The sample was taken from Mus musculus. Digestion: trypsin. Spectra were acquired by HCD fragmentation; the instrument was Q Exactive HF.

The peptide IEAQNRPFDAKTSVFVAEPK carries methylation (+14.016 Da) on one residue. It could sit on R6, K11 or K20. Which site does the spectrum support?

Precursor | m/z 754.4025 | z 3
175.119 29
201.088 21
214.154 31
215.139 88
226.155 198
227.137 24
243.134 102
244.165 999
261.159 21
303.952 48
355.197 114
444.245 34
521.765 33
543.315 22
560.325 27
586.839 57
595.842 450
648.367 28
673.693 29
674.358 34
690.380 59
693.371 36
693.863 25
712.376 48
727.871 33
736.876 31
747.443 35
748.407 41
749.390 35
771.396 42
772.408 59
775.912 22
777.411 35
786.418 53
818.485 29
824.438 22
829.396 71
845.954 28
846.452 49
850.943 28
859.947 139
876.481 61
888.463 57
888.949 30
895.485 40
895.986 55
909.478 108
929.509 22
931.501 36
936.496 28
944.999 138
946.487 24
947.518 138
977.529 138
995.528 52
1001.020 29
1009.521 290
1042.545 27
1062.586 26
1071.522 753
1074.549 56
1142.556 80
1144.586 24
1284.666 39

Modified at K11: IEAQNRPFDAK[Methyl]TSVFVAEPK. The observation of y11^2 at 595.842, b9 at 1071.522 and b10 at 1142.556 is consistent with K11 and inconsistent with R6. y2 at 244.165, b15^2 at 859.947 and b18^2 at 1009.521 will fit K11 but will not fit K20.

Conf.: fairly confident
Peak identities: {"244.17": "y2", "444.25": "y4", "543.32": "y5", "690.38": "y6", "876.48": "y8", "977.53": "y9", "560.33": "y10^2", "595.84": "y11^2", "673.69": "y18^3", "1074.55": "y19^2", "243.13": "b2", "712.38": "b6", "1071.52": "b9", "1142.56": "b10", "1284.67": "b11", "736.88": "b13^2", "786.42": "b14^2", "859.95": "b15^2", "909.48": "b16^2", "945.00": "b17^2", "1009.52": "b18^2", "226.16": "y2-18", "227.14": "y2-17", "355.20": "y3-18", "586.84": "y11-18^2", "727.87": "b13-18^2", "777.41": "b14-18^2", "850.94": "b15-18^2", "936.50": "b17-17^2", "215.14": "a2", "748.41": "p-18^3", "201.09": "internal EA", "214.15": "internal AK[Methyl]"}